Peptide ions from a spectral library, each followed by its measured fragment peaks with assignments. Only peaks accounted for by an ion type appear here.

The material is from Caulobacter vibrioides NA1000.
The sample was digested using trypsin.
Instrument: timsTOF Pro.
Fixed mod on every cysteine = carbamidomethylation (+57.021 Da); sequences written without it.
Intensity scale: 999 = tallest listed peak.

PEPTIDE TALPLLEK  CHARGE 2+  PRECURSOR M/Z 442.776
(276.150,87) <y2>
(324.226,130) <int(LPL)>
(371.232,40) <y3-H2O>
(389.241,133) <y3>
(437.309,88) <int(LPLL)>
(453.273,148) <int(PLLE)>
(502.322,142) <y4>
(581.364,94) <y5-H2O>
(599.376,999) <y5>
(695.444,49) <y6-NH3>
(712.462,576) <y6>
(783.486,60) <y7>
Match confidence: secure, 99%

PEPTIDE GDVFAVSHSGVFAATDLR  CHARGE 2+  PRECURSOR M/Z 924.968
(272.123,16) <b3>
(288.201,31) <y2>
(490.227,41) <b5>
(575.316,28) <y5>
(589.295,14) <b6>
(646.352,15) <y6>
(676.330,29) <b7>
(793.422,16) <y7>
(813.392,21) <b8>
(900.418,22) <b9>
(949.508,38) <y9>
(1036.543,29) <y10>
(1260.636,29) <y12>
(1430.737,40) <y14>
(1676.878,46) <y16>
(1848.926,999) <prec>
Match confidence: secure, 99%

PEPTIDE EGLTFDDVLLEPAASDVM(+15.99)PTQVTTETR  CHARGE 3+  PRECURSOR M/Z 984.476
(362.139,28) <int(DVM(+15.99))>
(405.216,63) <y3>
(442.196,107) <int(PAASD)>
(449.170,38) <int(SDVM(+15.99))>
(506.263,43) <y4>
(548.275,41) <b5>
(607.303,155) <y5>
(706.374,39) <y6>
(760.312,38) <b7-H2O>
(767.376,31) <y14-H2O++>
(778.317,34) <b7>
(834.428,55) <y7>
(851.398,30) <y16-H2O++>
(859.380,147) <b8-H2O>
(877.394,195) <b8>
(963.150,86) <prec-CH4SO+++>
(990.474,140) <b9>
(1032.532,999) <y9>
(1079.058,31) <y20-NH3++>
(1103.564,226) <b10>
(1179.566,356) <y10>
(1214.583,34) <b11-H2O>
(1232.608,257) <b11>
(1719.828,646) <y16>
(1772.852,150) <b17>
(1848.871,362) <y17>
(2075.042,112) <y19>
Match confidence: secure, 99%

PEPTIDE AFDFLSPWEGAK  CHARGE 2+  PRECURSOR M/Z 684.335
(201.126,33) <y2-NH3>
(219.113,67) <b2>
(235.108,40) <int(FD-CO)>
(263.101,111) <int(FD)>
(275.172,35) <y3>
(284.139,63) <int(PW)>
(334.138,445) <b3>
(376.187,45) <int(DFL)>
(386.207,26) <y4-H2O>
(404.213,49) <y4>
(410.170,227) <int(FDF)>
(453.211,213) <a4>
(470.200,50) <int(PWEG)>
(481.207,175) <b4>
(590.292,212) <y5>
(594.290,99) <b5>
(663.315,49) <b6-H2O>
(681.324,41) <b6>
(687.345,730) <y6>
(756.373,152) <y7-H2O>
(774.379,999) <y7>
(887.459,619) <y8>
(1034.528,226) <y9>
(1149.554,419) <y10>
Match confidence: secure, 99%

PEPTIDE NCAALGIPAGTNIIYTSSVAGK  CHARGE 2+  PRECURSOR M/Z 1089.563
(247.084,68) <a2>
(275.079,191) <b2>
(275.169,47) <y3>
(346.118,281) <b3>
(355.233,74) <int(ALGI)>
(417.154,653) <b4>
(444.250,58) <y5-NH3>
(461.276,51) <y5>
(513.212,95) <b5-NH3>
(530.237,285) <b5>
(570.232,92) <b6-NH3>
(587.259,793) <b6>
(649.354,159) <y7>
(672.351,393) <a7>
(682.323,87) <b7-H2O>
(683.315,384) <b7-NH3>
(700.345,999) <b7>
(739.885,66) <y15++>
(812.407,182) <y8>
(1080.541,46) <prec-H2O++>
(1381.739,50) <y14>
(1478.786,272) <y15>
(2178.117,898) <prec>
Match confidence: secure, 99%

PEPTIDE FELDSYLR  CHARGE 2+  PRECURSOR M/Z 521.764
(249.123,228) <a2>
(271.176,40) <y2-NH3>
(277.118,101) <b2>
(288.200,31) <y2>
(383.712,16) <y6++>
(434.240,43) <y3-NH3>
(451.264,78) <y3>
(479.217,15) <int(LDSY)>
(538.299,556) <y4>
(635.309,62) <y5-H2O>
(653.327,511) <y5>
(748.391,46) <y6-H2O>
(749.384,26) <y6-NH3>
(766.409,999) <y6>
(877.441,85) <y7-H2O>
(895.454,283) <y7>
Match confidence: secure, 99%